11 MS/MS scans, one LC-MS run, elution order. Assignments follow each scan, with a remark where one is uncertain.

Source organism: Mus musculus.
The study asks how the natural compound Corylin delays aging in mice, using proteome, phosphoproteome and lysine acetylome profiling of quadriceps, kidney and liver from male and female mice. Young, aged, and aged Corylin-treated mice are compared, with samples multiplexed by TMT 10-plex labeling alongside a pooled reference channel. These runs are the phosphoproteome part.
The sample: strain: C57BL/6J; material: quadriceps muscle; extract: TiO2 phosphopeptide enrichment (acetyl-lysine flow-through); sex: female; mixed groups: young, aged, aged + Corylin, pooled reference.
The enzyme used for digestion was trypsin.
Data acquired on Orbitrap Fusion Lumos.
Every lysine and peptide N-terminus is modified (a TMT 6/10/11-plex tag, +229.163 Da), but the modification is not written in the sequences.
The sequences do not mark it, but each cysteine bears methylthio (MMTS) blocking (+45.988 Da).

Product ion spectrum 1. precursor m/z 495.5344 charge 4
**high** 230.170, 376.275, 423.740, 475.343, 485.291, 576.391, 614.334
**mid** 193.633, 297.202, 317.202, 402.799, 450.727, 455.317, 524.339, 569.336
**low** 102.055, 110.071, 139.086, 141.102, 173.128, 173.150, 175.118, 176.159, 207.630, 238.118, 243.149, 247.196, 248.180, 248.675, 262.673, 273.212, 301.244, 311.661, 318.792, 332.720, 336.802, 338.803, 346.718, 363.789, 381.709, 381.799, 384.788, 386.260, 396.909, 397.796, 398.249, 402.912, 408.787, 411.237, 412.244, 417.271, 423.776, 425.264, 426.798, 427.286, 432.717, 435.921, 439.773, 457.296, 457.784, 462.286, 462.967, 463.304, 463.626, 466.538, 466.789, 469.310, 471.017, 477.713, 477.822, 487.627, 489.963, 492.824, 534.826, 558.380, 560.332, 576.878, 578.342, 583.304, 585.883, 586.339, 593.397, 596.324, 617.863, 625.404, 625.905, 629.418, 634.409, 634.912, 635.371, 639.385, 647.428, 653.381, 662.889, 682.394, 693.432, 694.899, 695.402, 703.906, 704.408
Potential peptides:
* SPAEPKS[Phospho]PATVK - firm
Interpreted peaks: E immonium = 102.055 | cleaved tag = 230.170 | b1 = 317.202 | y1 = 376.275 | a2 = 386.260 | int PK = 455.317 | a3 = 457.296 | y2 = 475.343 | b3 = 485.291 | b6(2+) = 534.826 | y3-18 = 558.380 | b7-98(2+) = 569.336 | y3 = 576.391 | y7-98(2+) = 585.883 | a4 = 586.339 | b4-18 = 596.324 | b4 = 614.334 | b8-98(2+) = 617.863 | y4-18 = 629.418 | y8-98(2+) = 634.409 | y8-98(2+) isotope = 634.912 | y4 = 647.428 | b9-98(2+) = 653.381 | b10-98(2+) = 703.906 | b10-98(2+) isotope = 704.408

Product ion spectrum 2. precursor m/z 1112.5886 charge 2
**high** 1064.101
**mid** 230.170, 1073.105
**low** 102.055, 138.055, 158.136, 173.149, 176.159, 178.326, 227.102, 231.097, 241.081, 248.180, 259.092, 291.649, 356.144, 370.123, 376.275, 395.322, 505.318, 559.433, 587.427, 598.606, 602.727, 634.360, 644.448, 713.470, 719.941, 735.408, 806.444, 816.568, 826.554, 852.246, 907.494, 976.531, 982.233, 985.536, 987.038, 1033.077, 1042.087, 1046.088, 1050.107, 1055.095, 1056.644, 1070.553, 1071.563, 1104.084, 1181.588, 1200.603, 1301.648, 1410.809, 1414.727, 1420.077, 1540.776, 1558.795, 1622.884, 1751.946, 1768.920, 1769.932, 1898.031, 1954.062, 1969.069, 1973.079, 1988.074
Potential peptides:
* KGS[Phospho]ITEYTATEEK - good
* KGSIT[Phospho]EYTATEEK - speculative
Interpreted peaks for the first candidate: E immonium = 102.055 | cleaved tag = 230.170 | y1 = 376.275 | y2 = 505.318 | a1 = 559.433 | b1 = 587.427 | y3 = 634.360 | b2 = 644.448 | b3-98 = 713.470 | y4 = 735.408 | y5 = 806.444 | b4-98 = 826.554 | y6 = 907.494 | b6-98 = 1056.644 | y7 = 1070.553 | y7 isotope = 1071.563 | p-17(2+) = 1104.084 | y8-18 = 1181.588

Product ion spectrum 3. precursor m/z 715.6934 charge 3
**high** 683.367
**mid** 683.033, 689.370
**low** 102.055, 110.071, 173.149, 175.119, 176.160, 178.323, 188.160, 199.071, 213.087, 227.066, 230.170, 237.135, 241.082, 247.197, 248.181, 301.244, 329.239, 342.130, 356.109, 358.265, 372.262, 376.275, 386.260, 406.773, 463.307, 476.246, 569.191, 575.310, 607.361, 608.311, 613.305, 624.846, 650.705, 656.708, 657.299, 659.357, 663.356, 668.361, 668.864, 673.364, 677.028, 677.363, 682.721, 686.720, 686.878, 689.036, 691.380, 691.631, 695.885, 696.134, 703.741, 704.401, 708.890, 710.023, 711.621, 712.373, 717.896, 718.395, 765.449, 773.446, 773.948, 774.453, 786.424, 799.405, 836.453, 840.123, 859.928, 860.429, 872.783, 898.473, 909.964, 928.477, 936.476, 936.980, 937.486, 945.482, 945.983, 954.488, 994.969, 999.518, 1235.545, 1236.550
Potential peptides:
* VGKS[Phospho]SCTVSVHVSDR - firm
Interpreted peaks: H immonium = 110.071 | y1 = 175.119 | cleaved tag = 230.170 | a1 = 301.244 | b1 = 329.239 | a2 = 358.265 | b3(2+) = 372.262 | b2 = 386.260 | b4-98(2+) = 406.773 | y4 = 476.246 | b7-98(2+) = 575.310 | y5 = 613.305 | b8-98(2+) = 624.846 | b9-98(2+) = 668.361 | b9-98(2+) isotope = 668.864 | p-98(3+) = 683.033 | y6 = 712.373 | b10-98(2+) = 717.896 | b10-98(2+) isotope = 718.395 | b11-98(2+) = 786.424 | y7 = 799.405 | y14-98(2+) = 859.928 | y14-98(2+) isotope = 860.429 | y8 = 898.473 | b14-98(2+) = 936.980 | b14-98(2+) isotope = 937.486 | y9 = 999.518 | y11 = 1235.545 | y11 isotope = 1236.550

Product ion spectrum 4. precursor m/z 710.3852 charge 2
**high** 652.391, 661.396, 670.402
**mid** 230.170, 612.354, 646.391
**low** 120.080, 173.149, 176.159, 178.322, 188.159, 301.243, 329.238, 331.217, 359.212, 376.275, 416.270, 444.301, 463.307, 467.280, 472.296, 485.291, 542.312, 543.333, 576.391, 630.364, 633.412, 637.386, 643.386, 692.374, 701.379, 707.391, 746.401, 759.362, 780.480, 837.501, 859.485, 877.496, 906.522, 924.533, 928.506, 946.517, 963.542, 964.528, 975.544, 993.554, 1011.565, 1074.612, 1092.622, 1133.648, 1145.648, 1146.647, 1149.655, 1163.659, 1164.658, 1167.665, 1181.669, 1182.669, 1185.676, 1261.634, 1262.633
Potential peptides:
* VSS[Phospho]GFGLSK - good
Interpreted peaks: F immonium = 120.080 | cleaved tag = 230.170 | a1 = 301.243 | b1 = 329.238 | y1 = 376.275 | b2 = 416.270 | y2 = 463.307 | b3-98 = 485.291 | b4-98 = 542.312 | y3 = 576.391 | y4 = 633.412 | p-98(2+) = 661.396 | p-18(2+) = 701.379 | b6-98 = 746.401 | y5 = 780.480 | y6 = 837.501 | b7-98 = 859.485 | y7-98 = 906.522 | b8-98 = 946.517 | y8-98 = 993.554

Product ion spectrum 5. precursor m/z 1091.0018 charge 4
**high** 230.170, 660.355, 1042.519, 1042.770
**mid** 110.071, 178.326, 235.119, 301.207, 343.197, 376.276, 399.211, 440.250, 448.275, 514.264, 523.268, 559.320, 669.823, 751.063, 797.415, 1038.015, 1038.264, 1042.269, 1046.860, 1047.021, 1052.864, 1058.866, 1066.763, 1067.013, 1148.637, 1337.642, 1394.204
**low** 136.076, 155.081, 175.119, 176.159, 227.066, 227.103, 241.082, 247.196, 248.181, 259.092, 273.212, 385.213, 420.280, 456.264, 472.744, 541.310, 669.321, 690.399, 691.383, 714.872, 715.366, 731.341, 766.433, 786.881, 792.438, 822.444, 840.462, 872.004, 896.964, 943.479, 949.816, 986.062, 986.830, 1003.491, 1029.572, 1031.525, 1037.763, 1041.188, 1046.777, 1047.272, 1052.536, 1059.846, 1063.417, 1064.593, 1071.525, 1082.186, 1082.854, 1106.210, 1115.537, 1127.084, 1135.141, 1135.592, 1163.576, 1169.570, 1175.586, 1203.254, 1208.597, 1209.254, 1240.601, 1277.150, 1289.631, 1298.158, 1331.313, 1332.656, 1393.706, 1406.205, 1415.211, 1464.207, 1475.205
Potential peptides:
* AFPDHFTYEPHEVDATQGY[Phospho]RY[Phospho]PRPASVPPSPSLSR - speculative
* AFPDHFTYEPHEVDATQGY[Phospho]RYPRPASVPPS[Phospho]PSLSR - speculative
* AFPDHFTYEPHEVDATQGYRYPRPAS[Phospho]VPPS[Phospho]PSLSR - speculative
* AFPDHFTYEPHEVDATQGYRY[Phospho]PRPASVPPS[Phospho]PSLSR - speculative
Interpreted peaks for the first candidate: H immonium = 110.071 | Y immonium = 136.076 | y1 = 175.119 | cleaved tag = 230.170 | a1 = 273.212 | b1 = 301.207 | b5(2+) = 399.211 | a2 = 420.280 | b2 = 448.275 | b6(2+) = 472.744 | b7-18(2+) = 514.264 | b7(2+) = 523.268 | y5-18 = 541.310 | y5 = 559.320 | b4 = 660.355 | b9(2+) = 669.321 | b9(2+) isotope = 669.823 | b5 = 797.415 | y8-18 = 822.444 | y8 = 840.462 | b8 = 1208.597 | b9 = 1337.642

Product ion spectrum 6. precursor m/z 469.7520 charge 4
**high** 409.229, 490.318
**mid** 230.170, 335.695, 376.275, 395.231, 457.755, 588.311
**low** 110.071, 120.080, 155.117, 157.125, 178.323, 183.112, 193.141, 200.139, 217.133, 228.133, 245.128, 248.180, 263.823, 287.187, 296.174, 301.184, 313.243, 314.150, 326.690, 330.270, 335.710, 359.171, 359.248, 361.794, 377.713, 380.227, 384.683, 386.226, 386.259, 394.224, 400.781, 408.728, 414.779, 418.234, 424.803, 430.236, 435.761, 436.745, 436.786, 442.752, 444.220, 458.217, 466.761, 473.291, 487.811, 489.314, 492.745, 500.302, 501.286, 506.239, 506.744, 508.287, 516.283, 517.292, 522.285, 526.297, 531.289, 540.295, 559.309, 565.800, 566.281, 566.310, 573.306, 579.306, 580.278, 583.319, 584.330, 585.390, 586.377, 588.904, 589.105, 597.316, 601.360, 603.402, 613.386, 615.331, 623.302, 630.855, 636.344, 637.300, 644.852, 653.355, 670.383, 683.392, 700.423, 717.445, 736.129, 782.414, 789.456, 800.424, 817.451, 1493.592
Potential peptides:
* RQSS[Phospho]FPFNLNK - firm
Interpreted peaks: F immonium = 120.080 | int NL-28 = 200.139 | int FP-28 = 217.133 | int NL = 228.133 | cleaved tag = 230.170 | int FP = 245.128 | b3(2+) = 301.184 | b4-98(2+) = 335.695 | int PFN = 359.171 | y1-17 = 359.248 | y1 = 376.275 | b4(2+) = 384.683 | b5-98(2+) = 409.229 | b6-98(2+) = 457.755 | b5(2+) = 458.217 | y2-17 = 473.291 | y2 = 490.318 | int FPFN = 506.239 | b6(2+) = 506.744 | b7-98(2+) = 531.289 | b7(2+) = 580.278 | b3-17 = 584.330 | y3-18 = 585.390 | y3-17 = 586.377 | b8-98(2+) = 588.311 | b3 = 601.360 | y3 = 603.402 | b8(2+) = 637.300 | b9-98(2+) = 644.852 | b4-98 = 670.383 | y4-17 = 700.423 | y4 = 717.445 | b5-98 = 817.451

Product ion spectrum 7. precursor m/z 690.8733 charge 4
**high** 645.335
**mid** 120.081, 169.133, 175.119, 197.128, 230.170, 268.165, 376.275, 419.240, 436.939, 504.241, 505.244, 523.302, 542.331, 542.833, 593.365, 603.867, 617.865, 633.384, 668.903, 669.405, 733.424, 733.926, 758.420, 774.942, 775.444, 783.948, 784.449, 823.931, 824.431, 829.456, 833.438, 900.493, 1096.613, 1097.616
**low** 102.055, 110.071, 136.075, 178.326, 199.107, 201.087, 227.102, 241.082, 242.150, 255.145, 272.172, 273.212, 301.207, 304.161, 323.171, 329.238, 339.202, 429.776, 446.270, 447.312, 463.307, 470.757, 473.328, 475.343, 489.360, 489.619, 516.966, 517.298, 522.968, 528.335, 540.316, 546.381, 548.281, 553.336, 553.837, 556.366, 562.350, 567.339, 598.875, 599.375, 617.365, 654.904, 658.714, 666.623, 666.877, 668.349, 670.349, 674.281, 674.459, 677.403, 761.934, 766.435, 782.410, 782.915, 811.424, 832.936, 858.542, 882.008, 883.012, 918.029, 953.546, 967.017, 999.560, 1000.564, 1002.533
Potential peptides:
* SKPSPQLS[Phospho]AETPVAALPEFPR - firm
Interpreted peaks: E immonium = 102.055 | F immonium = 120.081 | y1 = 175.119 | cleaved tag = 230.170 | int VAA = 242.150 | y2-17 = 255.145 | int PVA = 268.165 | y2 = 272.172 | y5(2+) = 323.171 | int PQL = 339.202 | y3 = 419.240 | b4(2+) = 429.776 | b6(2+) = 542.331 | b6(2+) isotope = 542.833 | y4 = 548.281 | b7(2+) = 598.875 | b7(2+) isotope = 599.375 | b8-98(2+) = 633.384 | y5 = 645.335 | b9-98(2+) = 668.903 | b9-98(2+) isotope = 669.405 | b2 = 674.459 | b10-98(2+) = 733.424 | y6 = 758.420 | b10(2+) = 782.410 | b10(2+) isotope = 782.915 | b11-98(2+) = 783.948 | b11-98(2+) isotope = 784.449 | b11-18(2+) = 823.931 | y7 = 829.456 | b11(2+) = 832.936 | b4 = 858.542 | b13-98(2+) = 882.008 | y8 = 900.493 | y9 = 999.560 | y9 isotope = 1000.564 | y10 = 1096.613 | y10 isotope = 1097.616

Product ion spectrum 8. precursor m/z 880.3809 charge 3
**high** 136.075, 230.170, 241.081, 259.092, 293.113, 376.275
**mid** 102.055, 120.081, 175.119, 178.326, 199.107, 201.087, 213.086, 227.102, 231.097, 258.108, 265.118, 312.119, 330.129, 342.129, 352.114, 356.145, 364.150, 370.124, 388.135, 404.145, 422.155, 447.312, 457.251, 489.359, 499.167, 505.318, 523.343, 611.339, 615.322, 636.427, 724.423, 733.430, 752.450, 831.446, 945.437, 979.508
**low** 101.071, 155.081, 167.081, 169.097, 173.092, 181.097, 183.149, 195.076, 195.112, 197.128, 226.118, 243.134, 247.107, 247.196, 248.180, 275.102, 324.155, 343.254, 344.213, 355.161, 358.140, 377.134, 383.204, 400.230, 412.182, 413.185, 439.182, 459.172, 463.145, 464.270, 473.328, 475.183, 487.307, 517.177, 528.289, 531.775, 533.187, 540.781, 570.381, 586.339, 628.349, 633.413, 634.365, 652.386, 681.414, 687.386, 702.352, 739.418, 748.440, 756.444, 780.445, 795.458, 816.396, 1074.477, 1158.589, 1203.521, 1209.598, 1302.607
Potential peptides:
* FSFLAS[Phospho]DTEEEEENSSAGPGAR - good
* FSFLASDT[Phospho]EEEEENSSAGPGAR - speculative
Interpreted peaks for the first candidate: E immonium = 102.055 | F immonium = 120.081 | y1 = 175.119 | cleaved tag = 230.170 | y4-17 = 383.204 | y4 = 400.230 | y5 = 457.251 | b2 = 464.270 | y6 = 528.289 | b3 = 611.339 | y7 = 615.322 | y8 = 702.352 | b4 = 724.423 | b5 = 795.458 | y9 = 816.396 | y10 = 945.437 | b7-98 = 979.508 | y11 = 1074.477 | y12 = 1203.521 | b9-98 = 1209.598

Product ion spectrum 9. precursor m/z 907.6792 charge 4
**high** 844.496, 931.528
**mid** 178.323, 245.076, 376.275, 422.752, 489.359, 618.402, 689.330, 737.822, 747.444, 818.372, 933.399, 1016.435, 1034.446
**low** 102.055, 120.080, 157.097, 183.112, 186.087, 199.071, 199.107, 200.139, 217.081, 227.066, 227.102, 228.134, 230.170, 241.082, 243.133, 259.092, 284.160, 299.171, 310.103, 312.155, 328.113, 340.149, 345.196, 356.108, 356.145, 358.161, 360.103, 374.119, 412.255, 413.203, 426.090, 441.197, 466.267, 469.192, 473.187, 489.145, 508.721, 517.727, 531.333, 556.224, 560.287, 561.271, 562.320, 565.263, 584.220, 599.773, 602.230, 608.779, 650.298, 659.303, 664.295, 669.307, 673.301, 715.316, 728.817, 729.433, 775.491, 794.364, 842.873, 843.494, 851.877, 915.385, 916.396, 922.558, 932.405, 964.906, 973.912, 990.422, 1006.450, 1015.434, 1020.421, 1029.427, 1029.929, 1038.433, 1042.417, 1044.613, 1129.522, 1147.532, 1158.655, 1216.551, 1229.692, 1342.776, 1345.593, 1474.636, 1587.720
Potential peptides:
* NSEQEDTLS[Phospho]EELDEDELLANLSPEELK - good
* NSEQEDT[Phospho]LSEELDEDELLANLSPEELK - speculative
Interpreted peaks for the first candidate: E immonium = 102.055 | cleaved tag = 230.170 | int LAN = 299.171 | int ELD-18 = 340.149 | int EDE-18 = 356.108 | int PEE = 356.145 | int ELD = 358.161 | int DED = 360.103 | int EDE = 374.119 | y1 = 376.275 | int LLAN = 412.255 | y5(2+) = 422.752 | int S[Phospho]EE = 426.090 | y6(2+) = 466.267 | int LDED = 473.187 | int DEDE = 489.145 | y2 = 489.359 | b3 = 560.287 | y3 = 618.402 | y4-18 = 729.433 | y4 = 747.444 | y5 = 844.496 | b6-17 = 915.385 | y6 = 931.528 | b7-17 = 1016.435 | y7 = 1044.613 | b8-17 = 1129.522 | y8 = 1158.655 | y9 = 1229.692 | y10 = 1342.776

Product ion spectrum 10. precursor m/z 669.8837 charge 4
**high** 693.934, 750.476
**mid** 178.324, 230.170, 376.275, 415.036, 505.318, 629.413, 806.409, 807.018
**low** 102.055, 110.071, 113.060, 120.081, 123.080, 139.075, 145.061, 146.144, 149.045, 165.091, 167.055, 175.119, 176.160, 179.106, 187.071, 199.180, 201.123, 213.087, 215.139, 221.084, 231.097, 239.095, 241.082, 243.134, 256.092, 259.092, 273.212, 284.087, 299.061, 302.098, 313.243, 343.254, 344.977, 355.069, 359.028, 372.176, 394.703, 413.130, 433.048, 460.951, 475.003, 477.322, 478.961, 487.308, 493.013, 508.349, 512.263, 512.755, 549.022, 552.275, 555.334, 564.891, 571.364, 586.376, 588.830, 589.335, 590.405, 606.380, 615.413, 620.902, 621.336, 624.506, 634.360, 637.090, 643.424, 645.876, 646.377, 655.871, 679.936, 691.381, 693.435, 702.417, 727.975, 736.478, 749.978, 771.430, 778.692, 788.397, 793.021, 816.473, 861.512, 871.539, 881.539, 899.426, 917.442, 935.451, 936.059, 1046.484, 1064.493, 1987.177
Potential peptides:
* IIKTTLEELLEEDGEEK - firm
Interpreted peaks: E immonium = 102.055 | int GE = 187.071 | int TL = 215.139 | cleaved tag = 230.170 | int EE-28 = 231.097 | int EE-18 = 241.082 | int LE = 243.134 | int EE = 259.092 | int EDG-18 = 284.087 | int EDG = 302.098 | b1 = 343.254 | int LEE = 372.176 | y1 = 376.275 | y5-18(2+) = 394.703 | y2-18 = 487.308 | y2 = 505.318 | b5(2+) = 508.349 | b6(2+) = 564.891 | b7-17(2+) = 620.902 | b7(2+) = 629.413 | y3 = 634.360 | y4 = 691.381 | b8(2+) = 693.934 | b9(2+) = 750.476 | y5-18 = 788.397 | y5 = 806.409 | b10(2+) = 807.018 | b11(2+) = 871.539 | y6-18 = 917.442 | y6 = 935.451 | b12(2+) = 936.059 | y7-18 = 1046.484 | y7 = 1064.493

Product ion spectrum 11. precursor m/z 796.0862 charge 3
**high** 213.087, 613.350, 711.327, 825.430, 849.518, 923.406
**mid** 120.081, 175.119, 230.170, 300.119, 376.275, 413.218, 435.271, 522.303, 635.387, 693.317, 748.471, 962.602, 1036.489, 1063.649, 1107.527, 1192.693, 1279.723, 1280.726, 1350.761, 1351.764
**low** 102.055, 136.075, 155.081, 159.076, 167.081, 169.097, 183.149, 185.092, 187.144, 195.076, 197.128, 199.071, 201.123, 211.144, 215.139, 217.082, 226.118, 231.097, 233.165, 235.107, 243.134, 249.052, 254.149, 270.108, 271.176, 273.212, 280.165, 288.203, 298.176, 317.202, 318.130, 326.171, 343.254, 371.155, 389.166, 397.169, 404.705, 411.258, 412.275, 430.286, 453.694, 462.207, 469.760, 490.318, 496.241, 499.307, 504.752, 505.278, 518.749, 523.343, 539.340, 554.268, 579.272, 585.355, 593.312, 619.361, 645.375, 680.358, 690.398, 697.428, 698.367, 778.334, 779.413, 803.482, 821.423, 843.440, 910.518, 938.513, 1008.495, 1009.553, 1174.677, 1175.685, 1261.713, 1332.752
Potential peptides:
* SLS[Phospho]NPDIASETLTLLSFLR - fair
* S[Phospho]LSNPDIASETLTLLSFLR - speculative
Interpreted peaks for the first candidate: E immonium = 102.055 | F immonium = 120.081 | int AS = 159.076 | y1 = 175.119 | int PD-28 = 185.092 | int TL-28 = 187.144 | int TL-18 = 197.128 | int SE-18 = 199.071 | int LS = 201.123 | int PD = 213.087 | int TL = 215.139 | int SE = 217.082 | cleaved tag = 230.170 | int ET = 231.097 | int SF = 235.107 | y2-17 = 271.176 | y2 = 288.203 | int SET-18 = 300.119 | b1 = 317.202 | int SET = 318.130 | int PDI = 326.171 | int ASET = 389.166 | b2-18 = 412.275 | b2 = 430.286 | y3 = 435.271 | b3-98 = 499.307 | y4-17 = 505.278 | y4 = 522.303 | b3-18 = 579.272 | b4-98 = 613.350 | y5 = 635.387 | b4-18 = 693.317 | b4 = 711.327 | y6 = 748.471 | b6-98 = 825.430 | y7 = 849.518 | b6 = 923.406 | b7-98 = 938.513 | y8 = 962.602 | a7 = 1008.495 | b8-98 = 1009.553 | b7 = 1036.489 | y9 = 1063.649 | b8 = 1107.527 | y10-18 = 1174.677 | y10-18 isotope = 1175.685 | y10 = 1192.693 | y11-18 = 1261.713 | y11 = 1279.723 | y11 isotope = 1280.726 | y12-18 = 1332.752 | y12 = 1350.761 | y12 isotope = 1351.764